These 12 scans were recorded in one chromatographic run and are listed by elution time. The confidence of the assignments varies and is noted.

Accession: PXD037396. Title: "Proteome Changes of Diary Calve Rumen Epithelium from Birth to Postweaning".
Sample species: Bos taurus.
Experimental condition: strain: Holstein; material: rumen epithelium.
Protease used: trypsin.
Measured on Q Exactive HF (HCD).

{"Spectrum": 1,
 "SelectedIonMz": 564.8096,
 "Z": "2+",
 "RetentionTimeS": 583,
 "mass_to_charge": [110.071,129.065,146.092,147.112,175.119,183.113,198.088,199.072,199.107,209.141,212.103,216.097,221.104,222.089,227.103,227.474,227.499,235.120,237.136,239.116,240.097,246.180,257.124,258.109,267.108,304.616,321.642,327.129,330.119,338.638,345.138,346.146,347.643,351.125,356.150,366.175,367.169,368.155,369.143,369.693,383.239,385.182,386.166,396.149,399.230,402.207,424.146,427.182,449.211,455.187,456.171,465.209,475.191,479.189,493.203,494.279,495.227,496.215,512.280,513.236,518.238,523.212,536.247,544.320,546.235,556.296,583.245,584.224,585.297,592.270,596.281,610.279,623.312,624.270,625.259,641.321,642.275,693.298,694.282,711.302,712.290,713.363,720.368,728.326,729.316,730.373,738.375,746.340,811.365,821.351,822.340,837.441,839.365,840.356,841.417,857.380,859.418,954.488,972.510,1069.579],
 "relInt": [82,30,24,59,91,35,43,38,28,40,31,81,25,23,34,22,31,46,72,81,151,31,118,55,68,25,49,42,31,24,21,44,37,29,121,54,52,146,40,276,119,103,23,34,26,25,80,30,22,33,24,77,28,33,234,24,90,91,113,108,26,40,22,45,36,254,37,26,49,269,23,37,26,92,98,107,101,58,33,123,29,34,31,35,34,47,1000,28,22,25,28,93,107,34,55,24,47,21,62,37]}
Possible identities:
  RLEGEQQLR (prob. 0.90)
Explained peaks: 175.119 (y(1)+); 544.320 (y(4)+); 730.373 (y(6)+); 859.418 (y(7)+); 972.510 (y(8)+); 399.230 (b(3)+); 585.297 (b(5)+); 713.363 (b(6)+); 841.417 (b(7)+); 954.488 (b(8)+); 556.296 (parent-NH3++)
Likely also present: QQQQESQVPEEHVK [z=3] - 147.112 (y(1)+); 246.180 (y(2)+); 257.124 (b(2)+); 383.239 (y(3)+); 385.182 (b(3)+); 512.280 (y(4)+); 641.321 (y(5)+); 729.316 (b(6)+); 738.375 (y(6)+); 837.441 (y(7)+)

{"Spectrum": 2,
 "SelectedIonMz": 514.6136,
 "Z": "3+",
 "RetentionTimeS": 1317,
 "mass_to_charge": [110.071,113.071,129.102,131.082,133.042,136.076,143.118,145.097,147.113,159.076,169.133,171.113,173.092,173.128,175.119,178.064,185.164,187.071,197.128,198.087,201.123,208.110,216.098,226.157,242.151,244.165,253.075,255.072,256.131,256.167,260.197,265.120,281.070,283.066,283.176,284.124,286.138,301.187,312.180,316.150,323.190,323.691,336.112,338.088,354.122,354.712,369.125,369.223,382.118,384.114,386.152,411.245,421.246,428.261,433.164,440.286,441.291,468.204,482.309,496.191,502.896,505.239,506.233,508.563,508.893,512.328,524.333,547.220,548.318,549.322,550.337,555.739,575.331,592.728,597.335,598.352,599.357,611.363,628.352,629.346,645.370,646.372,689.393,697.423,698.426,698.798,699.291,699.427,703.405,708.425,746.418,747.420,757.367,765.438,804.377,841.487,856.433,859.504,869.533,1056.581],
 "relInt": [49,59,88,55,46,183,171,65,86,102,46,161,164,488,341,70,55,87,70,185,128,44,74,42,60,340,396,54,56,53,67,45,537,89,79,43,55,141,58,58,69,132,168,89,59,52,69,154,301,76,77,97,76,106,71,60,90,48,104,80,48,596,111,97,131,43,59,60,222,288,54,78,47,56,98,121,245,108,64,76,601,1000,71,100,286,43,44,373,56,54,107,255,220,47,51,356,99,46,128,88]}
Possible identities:
  SLDAVSQPAQELKR (prob. 0.90)
Explained peaks: 175.119 (y(1)+); 841.487 (y(7)+); 421.246 (y(7)++); 1056.581 (y(9)+); 201.123 (b(2)+); 316.150 (b(3)+); 173.128 (a(2)+)
Likely also present: GTGIVSAPVPK [z=2] - 147.113 (y(1)+); 159.076 (b(2)+); 216.098 (b(3)+); 244.165 (y(2)+); 440.286 (y(4)+); 598.352 (y(6)+); 697.423 (y(7)+)

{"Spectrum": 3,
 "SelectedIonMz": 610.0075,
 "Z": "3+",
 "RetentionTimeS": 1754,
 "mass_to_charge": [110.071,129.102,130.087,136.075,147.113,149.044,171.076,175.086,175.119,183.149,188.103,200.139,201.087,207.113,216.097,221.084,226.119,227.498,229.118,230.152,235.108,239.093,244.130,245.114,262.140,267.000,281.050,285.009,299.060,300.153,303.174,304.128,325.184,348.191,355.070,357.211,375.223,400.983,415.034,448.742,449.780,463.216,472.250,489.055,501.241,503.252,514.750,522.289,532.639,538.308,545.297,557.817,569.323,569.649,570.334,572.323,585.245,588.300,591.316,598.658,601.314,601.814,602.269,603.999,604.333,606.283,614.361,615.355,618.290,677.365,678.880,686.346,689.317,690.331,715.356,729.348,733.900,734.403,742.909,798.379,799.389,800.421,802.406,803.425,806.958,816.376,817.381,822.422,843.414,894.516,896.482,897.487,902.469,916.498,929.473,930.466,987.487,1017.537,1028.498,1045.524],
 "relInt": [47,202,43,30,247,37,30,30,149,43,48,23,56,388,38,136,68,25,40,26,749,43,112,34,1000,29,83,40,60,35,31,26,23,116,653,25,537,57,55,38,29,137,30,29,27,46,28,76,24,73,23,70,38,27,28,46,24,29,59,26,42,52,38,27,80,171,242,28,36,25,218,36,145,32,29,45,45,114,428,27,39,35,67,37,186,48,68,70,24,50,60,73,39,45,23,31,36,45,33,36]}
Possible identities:
  NTKQEISEINRVIQR (prob. 0.99)
Explained peaks: 175.119 (y(1)+); 303.174 (y(2)+); 449.780 (y(7)++); 557.817 (y(9)++); 614.361 (y(10)++); 678.880 (y(11)++); 742.909 (y(12)++); 806.958 (y(13)++); 538.308 (y(13)+++); 216.097 (b(2)+); 472.250 (b(4)+); 733.900 (y(12)-H2O++); 734.403 (y(12)-NH3++); 188.103 (a(2)+); 603.999 (parent-H2O+++); 604.333 (parent-NH3+++)
Likely also present: KQC[Carbamidomethyl]ANLQNAIADAEQR [z=3] - 503.252 (y(4)+); 602.269 (b(5)+); 689.317 (y(6)+); 715.356 (b(6)+); 802.406 (y(7)+); 843.414 (b(7)+); 987.487 (y(9)+)

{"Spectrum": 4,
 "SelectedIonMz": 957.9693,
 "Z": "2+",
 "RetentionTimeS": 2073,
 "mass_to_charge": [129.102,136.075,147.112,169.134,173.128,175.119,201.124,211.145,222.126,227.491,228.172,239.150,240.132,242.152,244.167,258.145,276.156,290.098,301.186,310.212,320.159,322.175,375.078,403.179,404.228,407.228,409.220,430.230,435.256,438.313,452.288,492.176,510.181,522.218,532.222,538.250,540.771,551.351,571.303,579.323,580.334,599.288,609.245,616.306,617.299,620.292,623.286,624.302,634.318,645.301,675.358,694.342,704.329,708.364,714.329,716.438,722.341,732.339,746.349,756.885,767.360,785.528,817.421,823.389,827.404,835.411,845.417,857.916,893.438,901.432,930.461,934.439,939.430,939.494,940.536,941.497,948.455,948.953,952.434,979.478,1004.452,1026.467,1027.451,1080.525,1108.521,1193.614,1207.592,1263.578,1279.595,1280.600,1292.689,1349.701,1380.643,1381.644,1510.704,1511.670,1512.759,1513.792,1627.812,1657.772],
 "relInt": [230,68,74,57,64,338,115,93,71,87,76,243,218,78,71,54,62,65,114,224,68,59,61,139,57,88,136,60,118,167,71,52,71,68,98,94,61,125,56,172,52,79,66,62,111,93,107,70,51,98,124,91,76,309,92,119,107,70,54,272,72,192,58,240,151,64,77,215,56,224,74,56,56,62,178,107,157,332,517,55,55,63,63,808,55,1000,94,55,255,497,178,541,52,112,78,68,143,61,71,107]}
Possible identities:
  LSSDYGVLKEDEGIAYR (prob. 0.99)
Explained peaks: 175.119 (y(1)+); 409.220 (y(3)+); 579.323 (y(5)+); 708.364 (y(6)+); 823.389 (y(7)+); 952.434 (y(8)+); 1080.525 (y(9)+); 540.771 (y(9)++); 1193.614 (y(10)+); 1292.689 (y(11)+); 1349.701 (y(12)+); 675.358 (y(12)++); 1512.759 (y(13)+); 756.885 (y(13)++); 1627.812 (y(14)+); 857.916 (y(15)++); 901.432 (y(16)++); 201.124 (b(2)+); 403.179 (b(4)+); 722.341 (b(7)+); 835.411 (b(8)+); 1207.592 (b(11)+); 934.439 (y(8)-H2O+); 704.329 (b(7)-H2O+); 817.421 (b(8)-H2O+); 173.128 (a(2)+); 694.342 (a(7)+); 948.953 (parent-H2O++); 240.132 (internal KE-H2O); 242.152 (internal GIA); 258.145 (internal KE); 290.098 (internal SSD); 320.159 (internal YGV); 136.075 (immonium Y)
Likely also present: QKFETPGVMQFTNEEK [z=2] - 147.112 (y(1)+); 276.156 (y(2)+); 404.228 (b(3)+); 620.292 (y(5)+); 634.318 (b(5)+); 767.360 (y(6)+); 1279.595 (y(11)+); 1380.643 (y(12)+)

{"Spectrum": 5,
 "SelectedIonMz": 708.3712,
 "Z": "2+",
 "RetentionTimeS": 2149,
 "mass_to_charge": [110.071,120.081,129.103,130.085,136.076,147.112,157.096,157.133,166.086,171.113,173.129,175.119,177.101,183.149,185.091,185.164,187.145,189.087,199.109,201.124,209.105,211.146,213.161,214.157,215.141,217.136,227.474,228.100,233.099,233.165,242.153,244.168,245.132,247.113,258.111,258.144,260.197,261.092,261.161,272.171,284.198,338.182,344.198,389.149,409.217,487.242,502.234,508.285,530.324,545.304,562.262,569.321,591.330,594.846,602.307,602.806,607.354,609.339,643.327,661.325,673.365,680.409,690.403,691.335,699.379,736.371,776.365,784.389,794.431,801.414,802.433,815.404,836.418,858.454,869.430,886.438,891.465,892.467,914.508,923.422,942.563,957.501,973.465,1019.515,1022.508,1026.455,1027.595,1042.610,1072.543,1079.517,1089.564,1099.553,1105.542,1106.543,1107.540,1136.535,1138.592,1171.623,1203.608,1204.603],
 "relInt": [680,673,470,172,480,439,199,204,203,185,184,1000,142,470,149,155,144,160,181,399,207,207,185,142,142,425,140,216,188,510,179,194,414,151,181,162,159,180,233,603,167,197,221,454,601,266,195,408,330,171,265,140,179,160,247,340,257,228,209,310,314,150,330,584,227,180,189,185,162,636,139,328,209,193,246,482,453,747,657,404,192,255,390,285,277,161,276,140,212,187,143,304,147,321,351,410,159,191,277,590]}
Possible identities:
  MEQLLQQAVAER (prob. 0.99)
Explained peaks: 175.119 (y(1)+); 545.304 (y(5)+); 673.365 (y(6)+); 801.414 (y(7)+); 914.508 (y(8)+); 1027.595 (y(9)+); 261.092 (b(2)+); 389.149 (b(3)+); 502.234 (b(4)+); 784.389 (y(7)-NH3+); 569.321 (y(10)-H2O++); 233.099 (a(2)+)

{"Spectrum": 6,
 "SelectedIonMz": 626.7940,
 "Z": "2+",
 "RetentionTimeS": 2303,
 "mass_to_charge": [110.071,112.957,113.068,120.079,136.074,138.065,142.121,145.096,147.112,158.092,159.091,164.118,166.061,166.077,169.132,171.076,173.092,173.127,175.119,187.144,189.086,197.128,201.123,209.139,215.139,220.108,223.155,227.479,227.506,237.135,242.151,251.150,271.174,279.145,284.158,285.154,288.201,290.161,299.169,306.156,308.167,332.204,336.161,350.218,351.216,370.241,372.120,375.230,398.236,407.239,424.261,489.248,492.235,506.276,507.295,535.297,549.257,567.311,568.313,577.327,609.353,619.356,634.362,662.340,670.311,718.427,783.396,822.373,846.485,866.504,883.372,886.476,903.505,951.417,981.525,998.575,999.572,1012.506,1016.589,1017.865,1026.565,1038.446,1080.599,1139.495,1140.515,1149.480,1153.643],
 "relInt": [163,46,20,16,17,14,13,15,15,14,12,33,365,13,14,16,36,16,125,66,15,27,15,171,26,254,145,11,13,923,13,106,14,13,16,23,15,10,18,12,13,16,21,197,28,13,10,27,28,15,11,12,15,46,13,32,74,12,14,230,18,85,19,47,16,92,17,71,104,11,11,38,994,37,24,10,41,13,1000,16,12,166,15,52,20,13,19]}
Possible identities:
  LTSEC[Carbamidomethyl]LGWMR (prob. 0.90)
Explained peaks: 175.119 (y(1)+); 306.156 (y(2)+); 492.235 (y(3)+); 549.257 (y(4)+); 662.340 (y(5)+); 822.373 (y(6)+); 951.417 (y(7)+); 1038.446 (y(8)+); 1139.495 (y(9)+); 215.139 (b(2)+); 158.092 (y(1)-NH3+); 197.128 (b(2)-H2O+); 284.158 (b(3)-H2O+); 187.144 (a(2)+); 159.091 (immonium W)

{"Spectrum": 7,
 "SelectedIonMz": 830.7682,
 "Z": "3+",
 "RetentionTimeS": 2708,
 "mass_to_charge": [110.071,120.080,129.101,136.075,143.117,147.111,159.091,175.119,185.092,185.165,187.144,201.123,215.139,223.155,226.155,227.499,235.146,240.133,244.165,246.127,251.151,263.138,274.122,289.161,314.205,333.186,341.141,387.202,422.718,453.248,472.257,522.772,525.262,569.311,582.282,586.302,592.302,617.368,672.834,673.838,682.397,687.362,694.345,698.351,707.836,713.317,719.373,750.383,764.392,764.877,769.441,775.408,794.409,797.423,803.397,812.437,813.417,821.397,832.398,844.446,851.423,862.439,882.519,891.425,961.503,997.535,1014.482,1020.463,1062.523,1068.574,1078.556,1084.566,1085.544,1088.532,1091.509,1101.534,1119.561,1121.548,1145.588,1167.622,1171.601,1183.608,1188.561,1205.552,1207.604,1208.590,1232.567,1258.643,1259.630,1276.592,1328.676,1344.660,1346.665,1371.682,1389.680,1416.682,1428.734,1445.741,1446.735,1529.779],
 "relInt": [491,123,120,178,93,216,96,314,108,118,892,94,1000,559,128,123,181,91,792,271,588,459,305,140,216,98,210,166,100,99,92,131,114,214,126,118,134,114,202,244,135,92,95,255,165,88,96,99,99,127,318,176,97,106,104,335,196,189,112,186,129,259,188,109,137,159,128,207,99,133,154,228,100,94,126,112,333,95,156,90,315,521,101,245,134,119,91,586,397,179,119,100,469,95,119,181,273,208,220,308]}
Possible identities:
  HLPDQLASVTGISSSDLSLGHVTR (prob. 0.99)
Explained peaks: 175.119 (y(1)+); 569.311 (y(5)+); 682.397 (y(6)+); 769.441 (y(7)+); 882.519 (y(8)+); 997.535 (y(9)+); 1084.566 (y(10)+); 1171.601 (y(11)+); 586.302 (y(11)++); 1258.643 (y(12)+); 1428.734 (y(14)+); 1529.779 (y(15)+); 251.151 (b(2)+); 775.408 (b(7)+); 862.439 (b(8)+); 961.503 (b(9)+); 1119.561 (b(11)+); 333.186 (y(6)-NH3++); 844.446 (b(8)-H2O+); 422.718 (b(8)-H2O++); 472.257 (b(9)-H2O++); 522.772 (b(10)-H2O++); 1389.680 (b(14)-NH3+); 223.155 (a(2)+); 314.205 (internal LSL); 341.141 (internal PDQ); 525.262 (internal PDQLA); 110.071 (immonium H)

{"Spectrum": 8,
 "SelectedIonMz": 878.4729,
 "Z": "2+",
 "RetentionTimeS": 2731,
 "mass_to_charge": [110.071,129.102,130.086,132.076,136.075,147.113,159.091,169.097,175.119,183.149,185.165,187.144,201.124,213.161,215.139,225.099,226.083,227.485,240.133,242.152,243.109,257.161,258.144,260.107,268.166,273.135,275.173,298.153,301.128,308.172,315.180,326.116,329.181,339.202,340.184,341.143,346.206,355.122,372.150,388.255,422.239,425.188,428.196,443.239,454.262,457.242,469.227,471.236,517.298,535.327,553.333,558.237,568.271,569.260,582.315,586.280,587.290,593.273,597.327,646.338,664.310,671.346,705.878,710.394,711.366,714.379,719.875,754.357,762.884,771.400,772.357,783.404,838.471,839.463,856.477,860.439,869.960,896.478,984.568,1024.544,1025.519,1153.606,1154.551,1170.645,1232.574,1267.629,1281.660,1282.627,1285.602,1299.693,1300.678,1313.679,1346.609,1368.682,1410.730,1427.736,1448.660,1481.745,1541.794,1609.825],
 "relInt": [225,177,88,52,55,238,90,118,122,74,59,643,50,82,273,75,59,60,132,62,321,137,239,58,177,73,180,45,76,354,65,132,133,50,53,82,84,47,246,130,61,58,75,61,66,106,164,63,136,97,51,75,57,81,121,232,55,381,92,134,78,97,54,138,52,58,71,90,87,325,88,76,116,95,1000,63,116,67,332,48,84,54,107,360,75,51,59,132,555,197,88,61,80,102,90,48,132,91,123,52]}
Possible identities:
  QVTQEEGQQLARQLK (prob. 0.50)
  QVTQEEGQQLARLQK (prob. 0.35)
Explained peaks under the best match: 147.113 (y(1)+); 388.255 (y(3)+); 1170.645 (y(10)+); 1299.693 (y(11)+); 1427.736 (y(12)+); 714.379 (y(12)++); 329.181 (b(3)+); 457.242 (b(4)+); 586.280 (b(5)+); 772.357 (b(7)+); 1368.682 (b(12)+); 1609.825 (b(14)+); 129.102 (y(1)-H2O+); 130.086 (y(1)-NH3+); 1410.730 (y(12)-NH3+); 705.878 (y(12)-NH3++); 568.271 (b(5)-H2O+); 569.260 (b(5)-NH3+); 869.960 (parent-NH3++)

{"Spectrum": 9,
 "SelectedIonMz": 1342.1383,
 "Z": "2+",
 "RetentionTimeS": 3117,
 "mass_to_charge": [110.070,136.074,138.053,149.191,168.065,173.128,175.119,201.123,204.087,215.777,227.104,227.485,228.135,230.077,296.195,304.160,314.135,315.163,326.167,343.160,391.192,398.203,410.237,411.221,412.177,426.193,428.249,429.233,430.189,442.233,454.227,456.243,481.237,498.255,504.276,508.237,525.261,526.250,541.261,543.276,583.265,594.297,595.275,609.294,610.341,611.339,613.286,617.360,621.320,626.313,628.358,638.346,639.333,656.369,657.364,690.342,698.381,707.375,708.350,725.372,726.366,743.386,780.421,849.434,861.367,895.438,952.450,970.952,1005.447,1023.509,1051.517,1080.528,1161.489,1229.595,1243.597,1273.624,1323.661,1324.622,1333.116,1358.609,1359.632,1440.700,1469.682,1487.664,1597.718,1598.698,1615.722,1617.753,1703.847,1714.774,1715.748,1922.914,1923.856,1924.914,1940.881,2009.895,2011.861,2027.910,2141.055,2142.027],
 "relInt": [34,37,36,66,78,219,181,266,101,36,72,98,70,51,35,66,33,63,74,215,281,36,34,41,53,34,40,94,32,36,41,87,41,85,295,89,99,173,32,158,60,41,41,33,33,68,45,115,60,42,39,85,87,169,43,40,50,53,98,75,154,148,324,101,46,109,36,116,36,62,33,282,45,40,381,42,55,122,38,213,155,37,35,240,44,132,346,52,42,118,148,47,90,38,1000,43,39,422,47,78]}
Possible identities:
  TVLDNLSPEVQEDYGQDYILSER (prob. 0.99)
Explained peaks: 175.119 (y(1)+); 304.160 (y(2)+); 391.192 (y(3)+); 504.276 (y(4)+); 617.360 (y(5)+); 780.421 (y(6)+); 895.438 (y(7)+); 1023.509 (y(8)+); 1080.528 (y(9)+); 1243.597 (y(10)+); 1358.609 (y(11)+); 1487.664 (y(12)+); 1615.722 (y(13)+); 1714.774 (y(14)+); 1940.881 (y(16)+); 970.952 (y(16)++); 2027.910 (y(17)+); 201.123 (b(2)+); 429.233 (b(4)+); 543.276 (b(5)+); 656.369 (b(6)+); 743.386 (b(7)+); 1440.700 (b(13)+); 1597.718 (y(13)-H2O+); 1598.698 (y(13)-NH3+); 1923.856 (y(16)-NH3+); 2009.895 (y(17)-H2O+); 1005.447 (y(17)-H2O++); 296.195 (b(3)-H2O+); 411.221 (b(4)-H2O+); 525.261 (b(5)-H2O+); 526.250 (b(5)-NH3+); 638.346 (b(6)-H2O+); 639.333 (b(6)-NH3+); 725.372 (b(7)-H2O+); 726.366 (b(7)-NH3+); 952.450 (b(9)-NH3+); 1051.517 (b(10)-NH3+); 173.128 (a(2)+); 1333.116 (parent-H2O++); 227.104 (internal PE); 228.135 (internal NL); 230.077 (internal DN); 314.135 (internal SPE); 315.163 (internal NLS); 343.160 (internal LDN); 430.189 (internal DNLS); 454.227 (internal PEVQ); 456.243 (internal LDNL); 136.074 (immonium Y)

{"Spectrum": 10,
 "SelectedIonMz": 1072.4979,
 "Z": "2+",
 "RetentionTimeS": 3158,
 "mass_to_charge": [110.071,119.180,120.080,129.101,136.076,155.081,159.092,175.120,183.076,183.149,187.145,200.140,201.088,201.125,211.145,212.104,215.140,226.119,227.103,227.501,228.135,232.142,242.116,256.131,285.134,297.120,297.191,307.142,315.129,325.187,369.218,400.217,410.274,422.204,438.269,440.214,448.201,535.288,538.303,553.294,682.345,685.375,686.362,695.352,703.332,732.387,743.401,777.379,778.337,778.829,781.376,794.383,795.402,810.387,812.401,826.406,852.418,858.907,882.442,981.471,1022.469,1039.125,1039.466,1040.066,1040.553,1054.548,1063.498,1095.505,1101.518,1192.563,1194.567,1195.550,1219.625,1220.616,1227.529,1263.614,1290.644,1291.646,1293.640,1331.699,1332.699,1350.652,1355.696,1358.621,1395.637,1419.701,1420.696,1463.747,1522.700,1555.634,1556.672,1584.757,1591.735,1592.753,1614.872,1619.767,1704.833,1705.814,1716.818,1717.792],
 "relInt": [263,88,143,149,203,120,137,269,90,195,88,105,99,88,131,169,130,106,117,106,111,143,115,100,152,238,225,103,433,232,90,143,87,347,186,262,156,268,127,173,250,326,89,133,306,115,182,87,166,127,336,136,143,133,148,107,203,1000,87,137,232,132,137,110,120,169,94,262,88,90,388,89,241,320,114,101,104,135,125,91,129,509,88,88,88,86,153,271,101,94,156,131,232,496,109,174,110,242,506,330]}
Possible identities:
  EANIPPGAMAAVGLTWEEC[Carbamidomethyl]K (prob. 0.90)
Explained peaks: 307.142 (y(2)+); 1022.469 (y(8)+); 1192.563 (y(10)+); 1263.614 (y(11)+); 1522.700 (y(14)+); 1619.767 (y(15)+); 810.387 (y(15)++); 1716.818 (y(16)+); 858.907 (y(16)++); 201.088 (b(2)+); 315.129 (b(3)+); 129.101 (y(1)-H2O+); 183.076 (b(2)-H2O+); 297.120 (b(3)-H2O+); 1063.498 (parent-H2O++); 159.092 (immonium W)

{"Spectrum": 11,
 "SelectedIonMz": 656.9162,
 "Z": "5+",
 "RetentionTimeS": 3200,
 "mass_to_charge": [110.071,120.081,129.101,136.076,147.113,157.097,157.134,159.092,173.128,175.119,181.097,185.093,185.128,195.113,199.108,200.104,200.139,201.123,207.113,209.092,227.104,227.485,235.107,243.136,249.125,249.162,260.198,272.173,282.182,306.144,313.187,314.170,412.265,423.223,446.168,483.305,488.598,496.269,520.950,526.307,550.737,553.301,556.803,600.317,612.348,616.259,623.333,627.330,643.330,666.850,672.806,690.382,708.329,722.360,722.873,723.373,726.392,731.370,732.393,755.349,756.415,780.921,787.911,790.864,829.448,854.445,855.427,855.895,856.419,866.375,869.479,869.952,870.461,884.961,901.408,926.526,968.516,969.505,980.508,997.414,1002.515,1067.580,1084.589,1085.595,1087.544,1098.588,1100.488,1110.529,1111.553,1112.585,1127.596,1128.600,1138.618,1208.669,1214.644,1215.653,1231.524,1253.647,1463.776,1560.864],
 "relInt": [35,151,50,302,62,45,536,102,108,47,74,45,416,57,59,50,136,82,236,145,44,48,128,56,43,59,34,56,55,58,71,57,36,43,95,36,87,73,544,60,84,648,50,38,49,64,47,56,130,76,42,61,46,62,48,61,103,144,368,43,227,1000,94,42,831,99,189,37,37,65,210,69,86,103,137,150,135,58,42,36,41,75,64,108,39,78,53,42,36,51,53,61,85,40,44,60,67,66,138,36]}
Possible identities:
  AYAANSHQEQMLAQYIESFTQGSIEAHKK (prob. 0.99)
Explained peaks: 147.113 (y(1)+); 412.265 (y(3)+); 483.305 (y(4)+); 612.348 (y(5)+); 869.479 (y(8)+); 1098.588 (y(10)+); 623.333 (y(11)++); 666.850 (y(12)++); 731.370 (y(13)++); 787.911 (y(14)++); 235.107 (b(2)+); 306.144 (b(3)+); 1100.488 (b(10)+); 550.737 (b(10)++); 1231.524 (b(11)+); 616.259 (b(11)++); 672.806 (b(12)++); 708.329 (b(13)++); 129.101 (y(1)-H2O+); 980.508 (y(9)-NH3+); 722.360 (y(13)-H2O++); 901.408 (b(16)-H2O++); 207.113 (a(2)+); 313.187 (internal LAQ); 110.071 (immonium H); 120.081 (immonium F); 136.076 (immonium Y)
Likely also present: AIEPPPLDAVIEAEHTLR [z=3] - 175.119 (y(1)+); 185.128 (b(2)+); 314.170 (b(3)+); 526.307 (y(4)+); 726.392 (y(6)+); 855.427 (y(7)+); 968.516 (y(8)+); 1067.580 (y(9)+); 1138.618 (y(10)+); 1253.647 (y(11)+); 1463.776 (y(13)+)

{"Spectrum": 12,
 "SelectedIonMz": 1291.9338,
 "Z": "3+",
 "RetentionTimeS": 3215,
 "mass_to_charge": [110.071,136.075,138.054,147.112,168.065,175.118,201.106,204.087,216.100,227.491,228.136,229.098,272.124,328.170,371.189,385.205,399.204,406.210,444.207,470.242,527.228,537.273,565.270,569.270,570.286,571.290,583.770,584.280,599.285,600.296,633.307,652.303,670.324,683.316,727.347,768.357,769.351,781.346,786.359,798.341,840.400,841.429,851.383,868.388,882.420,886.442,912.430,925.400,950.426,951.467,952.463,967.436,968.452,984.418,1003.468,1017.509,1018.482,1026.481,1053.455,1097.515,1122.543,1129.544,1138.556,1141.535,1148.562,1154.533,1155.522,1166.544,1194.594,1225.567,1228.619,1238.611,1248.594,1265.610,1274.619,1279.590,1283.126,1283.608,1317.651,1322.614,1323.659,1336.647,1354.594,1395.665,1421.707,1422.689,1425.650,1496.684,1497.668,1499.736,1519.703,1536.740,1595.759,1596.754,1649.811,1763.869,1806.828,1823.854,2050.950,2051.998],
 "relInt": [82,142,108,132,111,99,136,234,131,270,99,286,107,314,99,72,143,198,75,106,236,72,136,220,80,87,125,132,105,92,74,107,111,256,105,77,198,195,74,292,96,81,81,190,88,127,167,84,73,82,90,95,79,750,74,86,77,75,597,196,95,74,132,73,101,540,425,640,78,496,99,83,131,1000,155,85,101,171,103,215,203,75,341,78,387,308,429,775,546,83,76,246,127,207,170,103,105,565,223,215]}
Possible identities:
  VQAEHSESGQLVGVDLNTGEPMVAAEAGIWDNYC[Carbamidomethyl]VK (prob. 0.99)
Explained peaks: 147.112 (y(1)+); 406.210 (y(3)+); 569.270 (y(4)+); 683.316 (y(5)+); 798.341 (y(6)+); 984.418 (y(7)+); 1097.515 (y(8)+); 1154.533 (y(9)+); 1225.567 (y(10)+); 1354.594 (y(11)+); 1425.650 (y(12)+); 1496.684 (y(13)+); 1595.759 (y(14)+); 1823.854 (y(16)+); 912.430 (y(16)++); 228.136 (b(2)+); 565.270 (b(5)+); 652.303 (b(6)+); 781.346 (b(7)+); 868.388 (b(8)+); 925.400 (b(9)+); 1053.455 (b(10)+); 527.228 (b(10)++); 1166.544 (b(11)+); 583.770 (b(11)++); 1265.610 (b(12)+); 633.307 (b(12)++); 1322.614 (b(13)+); 1421.707 (b(14)+); 1536.740 (b(15)+); 1649.811 (b(16)+); 1763.869 (b(17)+); 882.420 (b(17)++); 2050.950 (b(20)+); 1806.828 (y(16)-NH3+); 968.452 (y(17)-NH3++); 1248.594 (b(12)-NH3+); 1519.703 (b(15)-NH3+); 952.463 (b(19)-H2O++); 537.273 (a(5)+); 201.106 (internal PM-CO); 216.100 (internal NT); 229.098 (internal PM); 272.124 (internal GVD); 328.170 (internal PMV); 371.189 (internal VGVD); 385.205 (internal GVDL); 399.204 (internal PMVA); 444.207 (internal DLNT); 470.242 (internal PMVAA); 599.285 (internal PMVAAE); 110.071 (immonium H); 136.075 (immonium Y); 1596.754 (y(14)+ M+1)